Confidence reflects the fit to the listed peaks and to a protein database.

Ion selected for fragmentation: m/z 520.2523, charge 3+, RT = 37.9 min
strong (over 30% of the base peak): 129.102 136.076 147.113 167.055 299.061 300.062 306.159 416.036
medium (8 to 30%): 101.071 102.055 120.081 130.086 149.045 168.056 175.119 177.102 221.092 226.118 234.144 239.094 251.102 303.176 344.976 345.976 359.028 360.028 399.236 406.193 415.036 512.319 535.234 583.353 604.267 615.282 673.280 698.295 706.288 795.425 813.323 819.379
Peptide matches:
1. KAQALAYDYEGDSK - 99%
Elemental formula: C68H103N17O25; Calculated monoisotopic mass: 1557.7311 Da; Mass error: +2.5 ppm; Explained intensity: 38%; Observed mass: 1557.735 Da; Residues the ladder does not order: K1-A4, G11-D12
Fragment annotation:
  101.071 imm(Q)
  102.055 imm(E)
  129.102 y1-H2O
  130.086 y1-NH3
  136.076 imm(Y)
  147.113 y1
  234.144 y2
  399.236 b4
  406.193 y4
  512.319 b5
  535.234 y5
  583.353 b6
  698.295 y6
  813.323 y7

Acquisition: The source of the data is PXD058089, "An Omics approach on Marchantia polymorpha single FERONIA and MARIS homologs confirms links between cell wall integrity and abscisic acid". Source species: Marchantia polymorpha. Proteins were digested with trypsin. Recorded with HCD fragmentation (instrument: Q Exactive Plus).